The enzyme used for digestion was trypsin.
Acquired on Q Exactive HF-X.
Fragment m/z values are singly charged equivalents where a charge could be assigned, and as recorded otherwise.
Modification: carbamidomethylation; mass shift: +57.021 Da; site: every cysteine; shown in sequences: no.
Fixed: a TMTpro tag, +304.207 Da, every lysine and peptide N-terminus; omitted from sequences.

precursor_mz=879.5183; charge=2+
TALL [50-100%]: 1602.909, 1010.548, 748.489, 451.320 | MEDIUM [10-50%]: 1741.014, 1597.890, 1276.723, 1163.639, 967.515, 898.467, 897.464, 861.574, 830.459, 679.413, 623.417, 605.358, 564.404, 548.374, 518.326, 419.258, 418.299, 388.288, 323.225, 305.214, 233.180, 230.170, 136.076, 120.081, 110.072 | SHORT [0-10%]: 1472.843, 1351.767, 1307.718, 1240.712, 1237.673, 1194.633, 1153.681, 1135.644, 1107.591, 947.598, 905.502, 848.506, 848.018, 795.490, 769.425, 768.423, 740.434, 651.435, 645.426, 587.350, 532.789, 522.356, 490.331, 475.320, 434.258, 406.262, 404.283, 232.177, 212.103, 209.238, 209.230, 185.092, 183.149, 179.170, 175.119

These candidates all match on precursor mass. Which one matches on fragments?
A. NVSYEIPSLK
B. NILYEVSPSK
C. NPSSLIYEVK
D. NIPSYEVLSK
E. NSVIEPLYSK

Option A. Number of matched b and y ions: 16 for A, 4 for B, 3 for C, 5 for D and 5 for E.

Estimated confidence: firm
Peak identities: 136.076 -> immonium Y, 185.092 -> PS internal, 305.214 -> tag ion, 419.258 -> b1, 451.320 -> y1, 490.331 -> a2, 518.326 -> b2, 564.404 -> y2, 587.350 -> b3-H2O, 605.358 -> b3, 651.435 -> y3, 748.489 -> y4, 768.423 -> b4, 861.574 -> y5, 897.464 -> b5, 1010.548 -> b6, 1107.591 -> b7, 1153.681 -> y7, 1194.633 -> b8, 1240.712 -> y8, 1307.718 -> b9